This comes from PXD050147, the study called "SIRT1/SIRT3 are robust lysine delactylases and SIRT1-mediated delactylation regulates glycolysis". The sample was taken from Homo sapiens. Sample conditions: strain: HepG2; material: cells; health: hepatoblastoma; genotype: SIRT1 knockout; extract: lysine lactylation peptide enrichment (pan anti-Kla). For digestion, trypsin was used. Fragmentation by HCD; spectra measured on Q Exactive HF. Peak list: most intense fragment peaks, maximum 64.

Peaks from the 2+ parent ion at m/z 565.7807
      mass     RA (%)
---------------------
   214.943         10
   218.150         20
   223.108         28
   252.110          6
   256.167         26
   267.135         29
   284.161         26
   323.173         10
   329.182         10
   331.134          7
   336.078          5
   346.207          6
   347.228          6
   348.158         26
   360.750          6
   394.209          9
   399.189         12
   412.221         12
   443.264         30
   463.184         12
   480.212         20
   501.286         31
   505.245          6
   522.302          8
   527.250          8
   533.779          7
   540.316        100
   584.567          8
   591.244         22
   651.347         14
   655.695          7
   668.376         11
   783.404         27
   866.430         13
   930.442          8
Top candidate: K[Lactyl]M[Oxidation]DQPPQAK - likely, 75%
Assigned peaks: 218.150 y2+; 284.161 b2-CH4SO+; 323.173 int(QPP); 329.182 y3-NH3+; 331.134 b2-NH3+; 346.207 y3+; 348.158 b2+; 394.209 int(PPQA); 399.189 b3-CH4SO+; 443.264 y4+; 463.184 b3+; 527.250 b4-CH4SO+; 533.779 precursor-CH4SO++; 540.316 y5+; 591.244 b4+; 651.347 y6-NH3+; 668.376 y6+; 783.404 y7+; 930.442 y8+